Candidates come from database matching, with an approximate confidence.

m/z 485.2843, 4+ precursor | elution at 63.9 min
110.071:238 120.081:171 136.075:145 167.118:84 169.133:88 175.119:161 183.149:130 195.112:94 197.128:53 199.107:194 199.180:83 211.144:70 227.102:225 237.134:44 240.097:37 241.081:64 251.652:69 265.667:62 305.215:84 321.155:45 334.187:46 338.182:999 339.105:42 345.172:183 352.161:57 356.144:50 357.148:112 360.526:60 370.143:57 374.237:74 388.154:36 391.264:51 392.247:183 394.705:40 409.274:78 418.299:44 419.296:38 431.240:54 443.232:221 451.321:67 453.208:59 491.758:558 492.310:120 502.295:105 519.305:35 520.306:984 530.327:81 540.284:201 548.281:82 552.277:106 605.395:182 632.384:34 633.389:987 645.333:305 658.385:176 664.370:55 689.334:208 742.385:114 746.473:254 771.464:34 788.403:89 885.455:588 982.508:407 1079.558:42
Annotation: [(110.071, "immonium H"), (136.075, "immonium Y"), (167.118, "internal-PP-28"), (169.133, "internal-PV-28"), (175.119, "y1"), (183.149, "internal-LP-28"), (195.112, "internal-PP"), (197.128, "internal-PV"), (211.144, "internal-LP"), (237.134, "internal-VH"), (305.215, "whole tag"), (321.155, "y2-17"), (334.187, "internal-PVH"), (338.182, "y2"), (345.172, "y5^2"), (352.161, "internal-HVD"), (360.526, "y9^3"), (392.247, "b1"), (394.705, "y6^2"), (431.240, "internal-PPVH"), (443.232, "y7^2"), (453.208, "y3"), (491.758, "y8^2"), (492.310, "a2"), (502.295, "b2-18"), (520.306, "b2"), (540.284, "y9^2"), (548.281, "internal-PVHVD"), (552.277, "y4"), (605.395, "a3"), (633.389, "b3"), (645.333, "internal-PPVHVD"), (689.334, "y5"), (746.473, "b4"), (788.403, "y6"), (885.455, "y7"), (982.508, "y8"), (1079.558, "y9")]
Best hit: (tmtpro)-SQLILPPPVHVDYR (0.99)
Modifications: a TMTpro tag on the N-terminus
Calculated monoisotopic mass: 1937.1059 Da
Precursor error: +1.1 ppm
Share of listed intensity explained: 80%
Protein: General transcription factor IIH subunit 3 (GTF2H3, Q13889)
Organism: Homo sapiens
Measured neutral mass: 1937.108 Da
Stretches of unproven order: none

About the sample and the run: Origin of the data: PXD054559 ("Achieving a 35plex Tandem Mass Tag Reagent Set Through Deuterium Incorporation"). The sample was sourced from Homo sapiens. Sample conditions: material: cells. Digest: trypsin. Fragmented by HCD.